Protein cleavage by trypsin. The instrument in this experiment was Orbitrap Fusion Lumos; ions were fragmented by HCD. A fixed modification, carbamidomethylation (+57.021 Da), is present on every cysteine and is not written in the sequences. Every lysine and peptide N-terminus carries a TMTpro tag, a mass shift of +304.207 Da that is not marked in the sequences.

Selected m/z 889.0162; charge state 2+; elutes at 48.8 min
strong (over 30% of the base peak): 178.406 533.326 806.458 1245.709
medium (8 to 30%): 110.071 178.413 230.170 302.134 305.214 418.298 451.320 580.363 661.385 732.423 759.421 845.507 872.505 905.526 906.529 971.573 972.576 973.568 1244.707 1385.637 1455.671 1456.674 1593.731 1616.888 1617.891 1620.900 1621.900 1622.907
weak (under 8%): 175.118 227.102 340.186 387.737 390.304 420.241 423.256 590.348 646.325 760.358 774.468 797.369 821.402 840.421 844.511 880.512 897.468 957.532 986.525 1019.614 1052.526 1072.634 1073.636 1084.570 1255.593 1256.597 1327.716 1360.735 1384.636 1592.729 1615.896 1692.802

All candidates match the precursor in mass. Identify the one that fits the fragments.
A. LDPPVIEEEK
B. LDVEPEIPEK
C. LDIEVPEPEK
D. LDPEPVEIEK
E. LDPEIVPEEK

E, that is, LDPEIVPEEK. The number of matched b and y ions is 5 for A, 5 for B, 7 for C, 7 for D and 10 for E.

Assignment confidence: 0.99
Peak annotations: 305.214 intact tag | 340.186 int. PEI | 390.304 a1 | 418.298 b1 | 451.320 y1 | 533.326 b2 | 580.363 y2 | 759.421 b4 | 806.458 y4 | 844.511 a5 | 872.505 b5 | 905.526 y5 | 971.573 b6 | 972.576 b6 isotope | 1244.707 y8